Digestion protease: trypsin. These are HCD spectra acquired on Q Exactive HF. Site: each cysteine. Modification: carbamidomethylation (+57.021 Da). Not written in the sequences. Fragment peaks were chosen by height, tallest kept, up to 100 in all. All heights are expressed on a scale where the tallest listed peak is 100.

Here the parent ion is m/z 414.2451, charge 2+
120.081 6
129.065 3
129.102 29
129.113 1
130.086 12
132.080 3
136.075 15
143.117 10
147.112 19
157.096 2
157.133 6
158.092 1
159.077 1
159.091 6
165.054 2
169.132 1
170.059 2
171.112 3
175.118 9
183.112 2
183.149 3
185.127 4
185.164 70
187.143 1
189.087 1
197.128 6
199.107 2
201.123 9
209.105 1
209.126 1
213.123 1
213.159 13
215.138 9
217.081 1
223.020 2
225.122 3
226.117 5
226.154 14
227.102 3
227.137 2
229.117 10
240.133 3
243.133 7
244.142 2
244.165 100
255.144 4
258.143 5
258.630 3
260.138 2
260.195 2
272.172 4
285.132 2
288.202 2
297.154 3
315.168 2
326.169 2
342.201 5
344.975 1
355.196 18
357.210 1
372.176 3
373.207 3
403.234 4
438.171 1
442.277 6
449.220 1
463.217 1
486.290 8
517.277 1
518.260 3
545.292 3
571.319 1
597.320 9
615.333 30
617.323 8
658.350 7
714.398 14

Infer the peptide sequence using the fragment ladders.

Since the precursor at m/z 414.2451 has charge 2+, its neutral mass is 826.476 Da.

Reading the y ions from the C-terminus, with water plus a proton (19.018) as the start:
y1 147.112: +128.094 = K
y2 244.165: +97.053 = P
y3 373.207: +129.042 = E
y4 486.290: +113.083 = L/I
y5 615.333: +129.043 = E
y6 714.398: +99.065 = V
MH+ minus the last y ion: 113.08 = L/I

b ladder as read from the N-terminus, with a proton (1.007) as the base:
b2 213.159: +212.152 = maybe L/I + V; order not shown
b3 342.201: +129.042 = E

The match is the peptide LVELEPK. Its calculated mass is 826.480 Da. The mass differences alone cannot distinguish L from I.

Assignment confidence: secure, 99%
Fragment assignments:
mz,ion
147.112,y1
244.165,y2
373.207,y3
486.290,y4
615.333,y5
714.398,y6
213.159,b2
342.201,b3
129.102,y1-18
130.086,y1-17
226.154,y2-18
227.137,y2-17
355.196,y3-18
597.320,y5-18
185.164,a2
199.107,EP-28 internal
201.123,VE-28 internal
215.138,EL-28 internal
225.122,EL-18 internal
227.102,EP internal
229.117,VE internal
243.133,EL internal
372.176,ELE internal